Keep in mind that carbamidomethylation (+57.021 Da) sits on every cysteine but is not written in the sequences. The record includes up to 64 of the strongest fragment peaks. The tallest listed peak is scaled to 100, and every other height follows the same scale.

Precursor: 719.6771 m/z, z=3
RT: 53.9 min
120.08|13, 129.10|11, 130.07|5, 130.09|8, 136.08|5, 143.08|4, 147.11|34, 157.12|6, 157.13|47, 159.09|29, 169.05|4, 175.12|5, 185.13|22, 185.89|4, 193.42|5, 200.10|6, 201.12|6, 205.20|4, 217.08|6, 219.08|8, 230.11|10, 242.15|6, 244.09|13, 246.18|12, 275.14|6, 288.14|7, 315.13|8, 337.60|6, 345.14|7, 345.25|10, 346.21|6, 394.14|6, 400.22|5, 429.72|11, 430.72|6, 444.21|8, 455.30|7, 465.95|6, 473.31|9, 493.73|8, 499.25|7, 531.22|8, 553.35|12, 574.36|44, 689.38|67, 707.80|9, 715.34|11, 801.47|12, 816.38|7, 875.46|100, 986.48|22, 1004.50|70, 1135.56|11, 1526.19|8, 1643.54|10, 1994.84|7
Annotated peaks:
y(1) +K	147.11
y(2) +V	246.18
y(3) +V	345.25
y(4) +Q	473.31
y(5) +T	574.36
y(6) +D	689.38
y(7) +W	875.46
y(8) +E	1004.50
y(9) +M	1135.56
b(2) +AI	185.13
b(5) +DQA	499.25
y(1)-H2O	129.10
y(1)-NH3	130.09
y(4)-H2O	455.30
y(7)-NH3^2	429.72
y(8)-H2O	986.48
b(7)-H2O	715.34
b(8)-H2O	816.38
a(2)	157.13
QA internal	200.10
DT internal	217.08
SM internal	219.08
TQ internal	230.11
DQ internal	244.09
DQA internal	315.13
DTQ internal	345.14
DTQV internal	444.21
WDTQ internal	531.22
immonium F	120.08
immonium W	159.09
Suggested sequence: AIDQASFTTSMEWDTQVVK [confident]
Calculated monoisotopic mass: 2156.0096 Da
Share of listed intensity explained: 79%
Cleavages seen: 11 of 18
Source protein: Protein Mis18-beta (OIP5, O43482)
Position in protein: 27-45
Residues the ladder does not order: A1-I2, D3-A5, S6-S10

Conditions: The sample was obtained from Homo sapiens. Protease used: trypsin. The peptide ions were fragmented by HCD.